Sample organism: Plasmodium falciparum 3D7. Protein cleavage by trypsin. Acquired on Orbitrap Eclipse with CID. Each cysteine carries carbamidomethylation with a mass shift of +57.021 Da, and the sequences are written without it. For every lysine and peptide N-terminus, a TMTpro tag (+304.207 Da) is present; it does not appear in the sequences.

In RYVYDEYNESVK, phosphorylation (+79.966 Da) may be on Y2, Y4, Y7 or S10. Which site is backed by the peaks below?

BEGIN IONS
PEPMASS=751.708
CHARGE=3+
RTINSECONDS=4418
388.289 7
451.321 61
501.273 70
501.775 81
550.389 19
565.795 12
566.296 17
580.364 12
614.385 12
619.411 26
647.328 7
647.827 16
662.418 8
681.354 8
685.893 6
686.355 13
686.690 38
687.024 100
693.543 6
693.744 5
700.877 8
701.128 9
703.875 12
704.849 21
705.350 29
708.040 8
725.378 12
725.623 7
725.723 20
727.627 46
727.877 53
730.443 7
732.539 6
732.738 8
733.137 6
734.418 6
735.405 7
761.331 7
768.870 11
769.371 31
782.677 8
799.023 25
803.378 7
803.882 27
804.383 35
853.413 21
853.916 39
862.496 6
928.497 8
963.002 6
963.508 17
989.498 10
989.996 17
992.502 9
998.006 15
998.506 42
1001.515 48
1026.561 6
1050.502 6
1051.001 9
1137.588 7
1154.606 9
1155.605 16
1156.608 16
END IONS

Supporting ion data: b7++ at 647.328 and b9++ at 768.870. Fit: S10, not Y7. S10, not Y4, is consistent with b5++ at 501.273, b6++ at 565.795 and b9++ at 768.870. There is a fit between b5++ at 501.273, b6++ at 565.795 and b9++ at 768.870 and S10, and none between b5++ at 501.273, b6++ at 565.795 and b9++ at 768.870 and Y2. The site is S10: RYVYDEYNES[Phospho]VK.

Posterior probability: 0.99
Fragment annotation:
y1+: 451.321
y2+: 550.389
b5++: 501.273
b6++: 565.795
b7++: 647.328
b9++: 768.870
y3-H3PO4+: 619.411
y5-H3PO4+: 862.496
y7-H3PO4+: 1154.606
b10-H3PO4++: 803.378
b5++ iso1: 501.775
b6++ iso1: 566.296